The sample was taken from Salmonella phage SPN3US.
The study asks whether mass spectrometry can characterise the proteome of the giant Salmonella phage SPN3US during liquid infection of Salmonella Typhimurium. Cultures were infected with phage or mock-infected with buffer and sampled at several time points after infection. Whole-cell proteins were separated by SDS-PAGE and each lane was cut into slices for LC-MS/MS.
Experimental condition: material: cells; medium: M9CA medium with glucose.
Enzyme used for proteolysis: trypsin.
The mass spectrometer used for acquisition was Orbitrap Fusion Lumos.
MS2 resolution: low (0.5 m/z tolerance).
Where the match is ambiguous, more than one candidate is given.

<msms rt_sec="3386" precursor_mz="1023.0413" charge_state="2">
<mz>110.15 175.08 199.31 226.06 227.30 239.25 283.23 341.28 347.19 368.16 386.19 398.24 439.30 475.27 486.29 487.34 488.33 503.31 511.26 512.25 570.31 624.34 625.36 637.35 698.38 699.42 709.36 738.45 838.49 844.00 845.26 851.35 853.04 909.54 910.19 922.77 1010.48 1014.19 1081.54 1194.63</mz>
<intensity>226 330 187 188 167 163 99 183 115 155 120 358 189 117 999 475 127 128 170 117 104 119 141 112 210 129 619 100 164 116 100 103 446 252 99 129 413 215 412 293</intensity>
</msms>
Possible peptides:
1. IINPQGDIIATAEPHQATR (confidence 99%)
PTMs: none
Elemental formula: C88H145N27O29
Monoisotopic mass: 2044.0702 Da
Error: -1.0 ppm
Explained intensity: 49%
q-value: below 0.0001
Observed mass: 2044.068 Da
Order taken from the database: P4-D7, P14-H15, A17-T18
Fragment annotation: y6 at 709.36 | y16^2 at 853.04 | y9 at 1010.48 | y10 at 1081.54 | y1 at 175.08 | y11 at 1194.63 | y8 at 909.54 | imm. H at 110.15 | parent-18^2 at 1014.19 | a2 at 199.31 | b3 at 341.28 | y7 at 838.49 | y4 at 475.27 | y16-18^2 at 844.00 | y3 at 347.19 | b8 at 851.35 | b7 at 738.45 | y17^2 at 910.19